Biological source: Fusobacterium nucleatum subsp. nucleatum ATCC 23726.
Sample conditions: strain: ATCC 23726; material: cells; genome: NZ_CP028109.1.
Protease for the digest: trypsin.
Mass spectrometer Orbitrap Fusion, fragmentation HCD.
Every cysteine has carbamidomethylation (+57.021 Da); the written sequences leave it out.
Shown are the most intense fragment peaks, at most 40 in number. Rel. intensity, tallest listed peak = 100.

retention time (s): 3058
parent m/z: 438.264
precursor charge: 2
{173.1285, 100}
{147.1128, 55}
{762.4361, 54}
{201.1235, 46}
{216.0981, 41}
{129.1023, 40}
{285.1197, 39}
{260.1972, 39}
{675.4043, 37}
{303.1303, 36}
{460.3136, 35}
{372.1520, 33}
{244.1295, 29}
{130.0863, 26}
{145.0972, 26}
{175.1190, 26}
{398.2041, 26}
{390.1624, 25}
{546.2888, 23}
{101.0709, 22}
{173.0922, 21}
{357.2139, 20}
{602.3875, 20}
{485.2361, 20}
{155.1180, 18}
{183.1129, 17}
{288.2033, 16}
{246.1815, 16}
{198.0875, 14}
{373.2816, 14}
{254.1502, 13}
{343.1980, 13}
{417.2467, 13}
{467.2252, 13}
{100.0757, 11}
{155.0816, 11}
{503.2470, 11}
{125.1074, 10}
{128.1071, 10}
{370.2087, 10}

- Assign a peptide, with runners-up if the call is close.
  - LSSQSLLK (prob. 99%)

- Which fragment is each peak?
  m/z 101.07: immonium Q
m/z 129.10: y1-H2O
m/z 130.09: y1-NH3
m/z 147.11: y1
m/z 173.13: a2
m/z 183.11: b2-H2O
m/z 198.09: internal-SQ-H2O
m/z 201.12: b2
m/z 216.10: internal-SQ
m/z 260.20: y2
m/z 285.12: internal-SSQ-H2O
m/z 303.13: internal-SSQ
m/z 373.28: y3
m/z 390.16: internal-SSQS
m/z 398.20: b4-H2O
m/z 460.31: y4
m/z 485.24: b5-H2O
m/z 503.25: b5
m/z 675.40: y6
m/z 762.44: y7

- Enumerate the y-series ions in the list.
  y1, y2, y3, y4, y6 and y7.

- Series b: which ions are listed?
  b2 and b5.